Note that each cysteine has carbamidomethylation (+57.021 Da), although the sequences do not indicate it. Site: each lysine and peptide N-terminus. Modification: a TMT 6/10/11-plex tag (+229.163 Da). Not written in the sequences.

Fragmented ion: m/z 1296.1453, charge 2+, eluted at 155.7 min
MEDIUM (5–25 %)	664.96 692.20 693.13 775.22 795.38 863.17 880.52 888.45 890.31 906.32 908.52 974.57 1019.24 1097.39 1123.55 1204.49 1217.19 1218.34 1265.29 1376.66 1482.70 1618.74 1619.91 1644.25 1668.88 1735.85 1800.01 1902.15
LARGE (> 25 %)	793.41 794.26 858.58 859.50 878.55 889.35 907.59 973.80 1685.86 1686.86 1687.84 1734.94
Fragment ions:
- y8, 858.58
- y9, 973.80
- y15, 1685.86
- b4, 692.20
- b5, 793.41
- b6, 906.32
- b12, 1618.74
- y15-NH3, 1668.88
- b5-H2O, 775.22
- b6-H2O, 888.45
- a6, 878.55
- b4 isotope, 693.13
- b5 isotope, 794.26
- b12 isotope, 1619.91
Best hit: EGFETIPNVTWDDVGALDDLR (90%)
PTMs: only the fixed ones | Formula: C112[13C]4H176N27[15N]O39 | Precursor mass error: +0.2 ppm | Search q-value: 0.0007 | Protein: Ribosome biogenesis ATPase RIX7 (PAPYR_3578, A0ABQ8US64) | Protein's organism: Paratrimastix pyriformis | Precursor neutral mass: 2590.276 Da | Residues the ladder does not order: E1-E4, P7-D12, V14-R21

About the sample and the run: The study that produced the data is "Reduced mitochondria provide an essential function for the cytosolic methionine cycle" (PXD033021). Sample source (organism): Paratrimastix pyriformis. The sample: material: cells; tmt channels: differential centrifugation subcellular fractions (LOPIT). The digest was prepared with trypsin. Mass spectrometer: Orbitrap Fusion. Fragmentation method: CID. Low-resolution MS/MS; allow 0.5 m/z on fragment masses.